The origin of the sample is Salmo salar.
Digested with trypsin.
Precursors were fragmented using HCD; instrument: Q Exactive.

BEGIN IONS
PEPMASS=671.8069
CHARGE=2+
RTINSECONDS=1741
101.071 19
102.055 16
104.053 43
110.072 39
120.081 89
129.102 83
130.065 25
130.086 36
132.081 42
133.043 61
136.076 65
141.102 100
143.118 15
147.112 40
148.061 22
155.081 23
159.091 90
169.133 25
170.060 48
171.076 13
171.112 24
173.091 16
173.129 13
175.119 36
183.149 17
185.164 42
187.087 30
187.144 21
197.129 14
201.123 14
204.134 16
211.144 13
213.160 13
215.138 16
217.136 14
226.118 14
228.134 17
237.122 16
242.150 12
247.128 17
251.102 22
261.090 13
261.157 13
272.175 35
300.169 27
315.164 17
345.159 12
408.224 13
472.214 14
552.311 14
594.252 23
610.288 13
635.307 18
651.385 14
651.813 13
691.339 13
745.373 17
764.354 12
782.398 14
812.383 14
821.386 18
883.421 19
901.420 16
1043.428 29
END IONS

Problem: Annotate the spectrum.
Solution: 147.112: y1 +K; 261.157: y2 +N; 408.224: y3 +F; 610.288: y5 +SD; 812.383: y7 +TT; 883.421: y8 +A; 1043.428: y9 +C[+57.0215]; 300.169: b2 +LW; 129.102: y1-18; 130.086: y1-17; 272.175: a2; 120.081: imm(F); 133.043: imm(C(cam)); 159.091: imm(W)

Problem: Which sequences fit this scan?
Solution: LWC[+57.0215]ATTSDFNK
P(correct): 0.99

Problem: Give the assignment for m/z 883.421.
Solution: Peak m/z 883.421 -> y8: the last 8 residues (ATTSDFNK), charge 1+.

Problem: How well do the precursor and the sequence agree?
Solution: Referenced to the computed m/z of 671.8084, the error is -2.3 ppm.

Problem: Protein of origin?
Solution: Cation-independent mannose-6-phosphate receptor isoform X1 (LOC106571395, A0A1S3M9P5), residues 1932 to 1942.

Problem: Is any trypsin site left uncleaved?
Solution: None were missed.